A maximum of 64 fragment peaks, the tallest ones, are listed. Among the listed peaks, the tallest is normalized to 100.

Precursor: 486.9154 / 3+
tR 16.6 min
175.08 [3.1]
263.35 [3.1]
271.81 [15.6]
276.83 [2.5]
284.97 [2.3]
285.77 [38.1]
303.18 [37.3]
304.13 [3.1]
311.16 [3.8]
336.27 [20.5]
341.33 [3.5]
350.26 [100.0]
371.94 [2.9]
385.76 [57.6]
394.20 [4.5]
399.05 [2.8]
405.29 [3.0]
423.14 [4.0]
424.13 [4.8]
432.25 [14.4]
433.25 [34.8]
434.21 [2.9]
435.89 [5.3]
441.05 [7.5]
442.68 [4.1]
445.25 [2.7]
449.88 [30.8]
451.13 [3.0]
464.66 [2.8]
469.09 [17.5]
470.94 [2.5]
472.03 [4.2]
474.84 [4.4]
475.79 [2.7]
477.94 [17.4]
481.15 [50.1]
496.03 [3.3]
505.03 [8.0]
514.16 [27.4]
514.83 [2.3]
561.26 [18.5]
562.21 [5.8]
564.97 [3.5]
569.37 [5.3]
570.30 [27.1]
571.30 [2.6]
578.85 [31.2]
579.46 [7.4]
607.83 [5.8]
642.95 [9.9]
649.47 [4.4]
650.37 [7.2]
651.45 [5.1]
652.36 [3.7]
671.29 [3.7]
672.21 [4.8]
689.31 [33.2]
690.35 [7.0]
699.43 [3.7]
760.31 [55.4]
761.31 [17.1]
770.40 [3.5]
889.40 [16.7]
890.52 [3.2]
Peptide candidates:
  [TMTpro]-QHEAQEEQR - firm, 99%
Formula: C53[13C]7H96N18[15N]2O22 | Calculated monoisotopic mass: 1457.7184 Da | Precursor error: +4.1 ppm | Explained intensity: 78% | Bonds covered: 8 of 8 | Protein: Serine/threonine-protein kinase Tao (Tao, Q0KHQ5) | Position in protein: 705-713 | Species: Drosophila melanogaster
Peak identities: {"175.08": "y1+", "285.77": "b2++", "303.18": "y2+", "336.27": "y5-H2O++", "350.26": "b3++", "385.76": "b4++", "405.29": "a1+", "432.25": "y3+", "433.25": "b1+", "434.21": "b1+ 13C", "445.25": "y7++", "449.88": "b5++", "481.15": "parent-H2O+++", "514.16": "b6++ or y8++", "561.26": "y4+", "562.21": "y4+ 13C", "570.30": "b2+", "571.30": "b2+ 13C", "578.85": "b7++", "642.95": "b8++", "689.31": "y5+", "690.35": "y5+ 13C", "699.43": "b3+", "760.31": "y6+", "761.31": "y6+ 13C", "770.40": "b4+", "889.40": "y7+", "890.52": "y7+ 13C"}

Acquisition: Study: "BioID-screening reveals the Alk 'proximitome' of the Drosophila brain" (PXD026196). Organism(s): Drosophila melanogaster. Sample details: material: larval brain; extract: streptavidin pull-down of biotinylated proteins. The proteins were cleaved with trypsin. MS instrument: Orbitrap Fusion Lumos | fragmentation: CID. MS2 resolution: low (0.5 m/z tolerance).